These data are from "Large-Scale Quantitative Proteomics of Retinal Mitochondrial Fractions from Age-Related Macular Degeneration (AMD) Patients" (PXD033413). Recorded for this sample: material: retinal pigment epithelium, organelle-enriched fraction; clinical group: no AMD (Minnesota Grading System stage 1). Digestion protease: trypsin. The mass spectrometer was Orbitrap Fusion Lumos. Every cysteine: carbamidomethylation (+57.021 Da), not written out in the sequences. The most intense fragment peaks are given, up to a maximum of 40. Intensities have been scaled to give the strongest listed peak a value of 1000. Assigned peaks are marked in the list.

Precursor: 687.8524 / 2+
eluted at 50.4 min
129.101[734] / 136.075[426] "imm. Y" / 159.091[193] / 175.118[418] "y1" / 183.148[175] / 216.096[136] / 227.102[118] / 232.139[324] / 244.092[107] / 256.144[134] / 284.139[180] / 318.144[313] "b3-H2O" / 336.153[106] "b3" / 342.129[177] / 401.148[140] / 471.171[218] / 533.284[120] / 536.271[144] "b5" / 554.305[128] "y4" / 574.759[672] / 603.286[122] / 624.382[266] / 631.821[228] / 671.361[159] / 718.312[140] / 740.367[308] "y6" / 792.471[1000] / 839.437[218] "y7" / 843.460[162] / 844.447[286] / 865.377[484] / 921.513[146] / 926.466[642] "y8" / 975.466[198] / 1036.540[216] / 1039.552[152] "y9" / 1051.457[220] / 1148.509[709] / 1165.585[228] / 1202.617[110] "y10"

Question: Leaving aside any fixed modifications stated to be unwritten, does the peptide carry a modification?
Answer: Modifications to report: none.

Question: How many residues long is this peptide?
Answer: 12 residues.

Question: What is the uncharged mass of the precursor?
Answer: Multiplying (m/z − 1.00728) by 2 gives a neutral mass of 1373.690 Da.

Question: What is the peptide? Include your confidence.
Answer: ATYLSVADEHLR [confident, 99%]

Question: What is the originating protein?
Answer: Protein tweety homolog 2 (TTYH2, Q9BSA4), residues 515 to 526.

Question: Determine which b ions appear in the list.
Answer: b3 and b5.

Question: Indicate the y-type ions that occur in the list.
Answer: y1, y4, y6, y7, y8, y9 and y10.

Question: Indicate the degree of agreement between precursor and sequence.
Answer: theoretical_mz=687.8542; error=-2.7 ppm.